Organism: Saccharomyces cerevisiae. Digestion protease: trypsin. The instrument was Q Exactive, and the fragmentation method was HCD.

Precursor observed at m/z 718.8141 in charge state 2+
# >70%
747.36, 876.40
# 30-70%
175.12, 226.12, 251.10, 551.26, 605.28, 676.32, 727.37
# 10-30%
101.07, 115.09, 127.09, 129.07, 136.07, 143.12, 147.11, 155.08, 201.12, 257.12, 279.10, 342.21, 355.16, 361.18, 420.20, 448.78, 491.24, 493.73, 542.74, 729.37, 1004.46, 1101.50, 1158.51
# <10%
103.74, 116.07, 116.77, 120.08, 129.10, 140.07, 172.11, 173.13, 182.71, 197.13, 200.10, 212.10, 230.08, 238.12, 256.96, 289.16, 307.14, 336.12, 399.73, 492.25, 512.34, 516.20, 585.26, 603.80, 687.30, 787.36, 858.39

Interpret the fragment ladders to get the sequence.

The uncharged mass of the precursor at m/z 718.8141 (2+) is 1435.614 Da.

y-ion series, C-terminus onward, starting at 19.018 (water plus a proton):
y1 175.12: +156.10 = R
y2 289.16: +114.04 = N
y3 420.20: +131.04 = M
y4 491.24: +71.04 = A
y5 605.28: +114.04 = N
y6 676.32: +71.04 = A
y7 747.36: +71.04 = A
y8 876.40: +129.04 = E
y9 1004.46: +128.06 = Q
y10 1101.50: +97.04 = P
y11 1158.51: +57.01 = G
Step from the final y ion to the whole peptide (MH+): 278.11 = possibly F + M (order not shown)

From a start of one proton (1.007), the b ions read from the N-terminal end:
b2 279.10: +278.09 = possibly D + Y, or F + M, or M + M(+15.99) (order not shown)
b3 336.12: +57.02 = G

From these steps alone: [278.09 Da]GPQEAANAMNR.

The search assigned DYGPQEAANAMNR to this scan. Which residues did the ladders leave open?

Gap 278.09 -> DY (278.090)
The peptide's calculated mass is 1435.615 Da.

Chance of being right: 0.99
Fragment matches: 175.12: y1 | 289.16: y2 | 420.20: y3 | 491.24: y4 | 605.28: y5 | 676.32: y6 | 747.36: y7 | 876.40: y8 | 1004.46: y9 | 1101.50: y10 | 551.26: y10++ | 1158.51: y11 | 279.10: b2 | 336.12: b3 | 858.39: y8-H2O | 493.73: y9-H2O++ | 542.74: y10-NH3++ | 251.10: a2 | 127.09: int GP-CO | 155.08: int GP | 226.12: int PQ | 257.12: int AAN | 355.16: int PQE | 101.07: imm(Q) | 136.07: imm(Y)